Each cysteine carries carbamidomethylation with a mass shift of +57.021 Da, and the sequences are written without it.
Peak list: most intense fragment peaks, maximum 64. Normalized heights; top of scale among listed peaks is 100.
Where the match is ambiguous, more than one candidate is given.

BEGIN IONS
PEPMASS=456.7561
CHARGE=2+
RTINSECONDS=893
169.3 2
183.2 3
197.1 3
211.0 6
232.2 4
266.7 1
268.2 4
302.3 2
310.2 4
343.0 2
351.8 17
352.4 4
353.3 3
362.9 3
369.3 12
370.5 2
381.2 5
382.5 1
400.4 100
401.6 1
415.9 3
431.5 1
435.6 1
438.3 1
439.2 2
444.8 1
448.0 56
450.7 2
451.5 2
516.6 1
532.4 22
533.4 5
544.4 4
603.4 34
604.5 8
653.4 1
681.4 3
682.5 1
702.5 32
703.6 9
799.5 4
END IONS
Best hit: LPVAYHGR
ID confidence: firm, 99%
Mods: none; Elemental formula: C42H65N13O10; Theoretical neutral mass: 911.4977 Da; Precursor mass error: -0.1 ppm; Explained intensity: 89%; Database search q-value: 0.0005; Residues the ladder does not order: G7-R8
Annotated peaks: 183.2 is a2 | 211.0 is b2 | 232.2 is y2 | 302.3 is y5^2+ | 310.2 is b3 | 351.8 is y6^2+ | 369.3 is y3 | 370.5 is y3 M+1 | 381.2 is b4 | 400.4 is y7^2+ | 448.0 is prec-18^2+ | 532.4 is y4 | 533.4 is y4 M+1 | 544.4 is b5 | 603.4 is y5 | 604.5 is y5 M+1 | 681.4 is b6 | 682.5 is b6 M+1 | 702.5 is y6 | 703.6 is y6 M+1 | 799.5 is y7

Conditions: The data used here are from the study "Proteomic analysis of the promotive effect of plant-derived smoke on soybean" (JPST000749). Experimental condition: organism: Glycine max (soybean). The digest was prepared with trypsin. Acquisition instrument: LTQ Orbitrap. Fragment tolerance: 0.5 m/z.